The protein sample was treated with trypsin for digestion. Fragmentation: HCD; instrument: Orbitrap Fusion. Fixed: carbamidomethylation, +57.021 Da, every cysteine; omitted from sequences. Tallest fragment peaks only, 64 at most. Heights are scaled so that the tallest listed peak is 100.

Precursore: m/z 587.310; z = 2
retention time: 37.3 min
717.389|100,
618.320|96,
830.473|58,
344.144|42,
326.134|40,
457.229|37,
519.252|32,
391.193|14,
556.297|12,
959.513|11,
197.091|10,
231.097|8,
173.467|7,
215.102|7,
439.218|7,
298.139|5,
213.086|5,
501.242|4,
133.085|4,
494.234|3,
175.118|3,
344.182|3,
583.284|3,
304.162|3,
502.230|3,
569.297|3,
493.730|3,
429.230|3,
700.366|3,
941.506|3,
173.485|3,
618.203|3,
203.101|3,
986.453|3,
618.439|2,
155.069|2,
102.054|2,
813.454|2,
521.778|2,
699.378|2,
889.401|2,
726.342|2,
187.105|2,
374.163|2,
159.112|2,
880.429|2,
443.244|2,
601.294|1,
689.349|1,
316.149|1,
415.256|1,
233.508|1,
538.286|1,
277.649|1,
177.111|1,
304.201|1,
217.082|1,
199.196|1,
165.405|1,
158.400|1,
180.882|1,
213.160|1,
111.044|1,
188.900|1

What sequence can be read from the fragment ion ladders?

Precursor m/z 587.310 at 2+ works out to 1172.605 Da neutral mass.

y series, read from the C-terminus, beginning at water plus a proton (19.018):
y1 175.118: +156.100 = R
y2 304.162: +129.044 = E
y3 391.193: +87.031 = S
y4 519.252: +128.059 = Q
y5 618.320: +99.068 = V
y6 717.389: +99.069 = V
y7 830.473: +113.084 = L/I
y8 959.513: +129.040 = E
From: last y ion; to: whole peptide (MH+); difference: 214.10 = a gap (could be D + V, in either order)

b series, read from the N-terminus, starting from a proton (1.007):
b2 215.102: +214.095 = a gap (could be D + V, in either order)
b3 344.144: +129.042 = E
b4 457.229: +113.085 = L/I
b5 556.297: +99.068 = V

These steps get as far as (214.095 Da)ELVVQSER, leaving the gaps open. L is written for L/I.

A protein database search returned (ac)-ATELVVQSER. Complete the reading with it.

Gap 214.095 -> (ac)-AT (214.095)
Peptide mass: 1172.604 Da (calculated).

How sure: 99%
Peak annotations: 102.054 -> imm E, 175.118 -> y1, 187.105 -> a2, 197.091 -> b2-H2O, 203.101 -> int TE-CO, 213.086 -> int TE-H2O, 213.160 -> int LV, 215.102 -> b2, 217.082 -> int SE, 231.097 -> int TE, 304.162 -> y2, 316.149 -> a3, 326.134 -> b3-H2O, 344.144 -> b3, 344.182 -> int TEL, 374.163 -> y3-NH3, 391.193 -> y3, 439.218 -> b4-H2O, 457.229 -> b4, 501.242 -> y4-H2O, 502.230 -> y4-NH3, 519.252 -> y4, 521.778 -> y9-H2O++, 538.286 -> b5-H2O, 556.297 -> b5, 601.294 -> y5-NH3, 618.320 -> y5, 699.378 -> y6-H2O, 700.366 -> y6-NH3, 717.389 -> y6, 830.473 -> y7, 941.506 -> y8-H2O, 959.513 -> y8